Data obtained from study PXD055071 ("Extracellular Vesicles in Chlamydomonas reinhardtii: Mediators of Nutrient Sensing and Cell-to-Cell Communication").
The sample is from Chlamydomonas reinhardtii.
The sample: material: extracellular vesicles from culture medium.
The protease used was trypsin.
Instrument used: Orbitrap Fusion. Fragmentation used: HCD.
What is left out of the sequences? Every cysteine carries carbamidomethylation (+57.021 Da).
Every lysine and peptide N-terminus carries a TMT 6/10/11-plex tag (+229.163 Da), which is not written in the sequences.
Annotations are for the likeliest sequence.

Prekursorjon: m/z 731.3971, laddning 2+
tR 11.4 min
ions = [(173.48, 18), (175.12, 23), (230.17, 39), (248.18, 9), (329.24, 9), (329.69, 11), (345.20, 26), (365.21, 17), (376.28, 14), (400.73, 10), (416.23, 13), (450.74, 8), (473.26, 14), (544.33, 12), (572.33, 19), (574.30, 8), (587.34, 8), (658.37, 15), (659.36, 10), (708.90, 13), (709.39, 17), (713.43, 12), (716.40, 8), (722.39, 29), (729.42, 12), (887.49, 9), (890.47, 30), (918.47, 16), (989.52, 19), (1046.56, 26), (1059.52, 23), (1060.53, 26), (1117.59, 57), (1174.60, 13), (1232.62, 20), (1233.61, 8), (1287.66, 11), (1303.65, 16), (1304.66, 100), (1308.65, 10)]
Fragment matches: 1117.59 y13 | 230.17 intact tag | 890.47 y10 | 722.39 p-H2O^2 | 1060.53 b10 | 345.20 b1 | 1046.56 y12 | 175.12 y1 | 989.52 b9 | 572.33 b4 | 918.47 b8 | 473.26 b3 | 416.23 b2 | 1174.60 b12 | 544.33 a4 | 1287.66 b13 | 659.36 b5
Leading candidate: DAGVSTSAAAGGIR 99%
Mods: only the fixed ones | Elemental formula: C57[13C]4H105N18[15N]O22 | Calculated mass: 1460.7786 Da | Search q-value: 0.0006 | Protein: Uncharacterized protein (CHLRE_04g217933v5, A0A2K3DTG8) | Residues: 63-76 | Protein's organism: Chlamydomonas reinhardtii | Order taken from the database: T6-A8